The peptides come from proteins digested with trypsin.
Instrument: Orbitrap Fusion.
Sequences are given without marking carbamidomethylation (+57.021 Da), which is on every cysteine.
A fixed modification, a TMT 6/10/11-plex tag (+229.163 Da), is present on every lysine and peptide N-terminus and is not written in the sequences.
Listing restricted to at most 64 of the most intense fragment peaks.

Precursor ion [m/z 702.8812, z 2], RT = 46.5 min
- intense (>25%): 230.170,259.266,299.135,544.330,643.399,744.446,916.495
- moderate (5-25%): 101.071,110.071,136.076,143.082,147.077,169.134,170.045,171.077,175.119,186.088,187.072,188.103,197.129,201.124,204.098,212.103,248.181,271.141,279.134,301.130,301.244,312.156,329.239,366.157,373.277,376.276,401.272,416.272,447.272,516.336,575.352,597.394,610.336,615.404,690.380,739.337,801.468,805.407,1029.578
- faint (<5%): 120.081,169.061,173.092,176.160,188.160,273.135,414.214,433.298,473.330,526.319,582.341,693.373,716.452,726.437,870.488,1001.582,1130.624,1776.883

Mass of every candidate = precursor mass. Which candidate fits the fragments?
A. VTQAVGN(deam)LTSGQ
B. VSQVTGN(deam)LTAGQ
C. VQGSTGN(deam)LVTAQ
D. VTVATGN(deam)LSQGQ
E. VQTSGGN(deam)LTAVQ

Option B: VSQVTGN(deam)LTAGQ. Match counts for b and y ions: 3 for A, 11 for B, 2 for C, 3 for D and 2 for E.

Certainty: 99%
Peak identities:
- imm Q, 101.071
- y1, 147.077
- y2-H2O, 186.088
- y2-NH3, 187.072
- y2, 204.098
- tag ion, 230.170
- a1, 301.244
- b1, 329.239
- b2, 416.272
- a3, 516.336
- b3-H2O, 526.319
- b3, 544.330
- a4, 615.404
- b4, 643.399
- a5, 716.452
- b5-H2O, 726.437
- b5, 744.446
- b6, 801.468
- b7, 916.495
- a8, 1001.582
- b8, 1029.578
- b9, 1130.624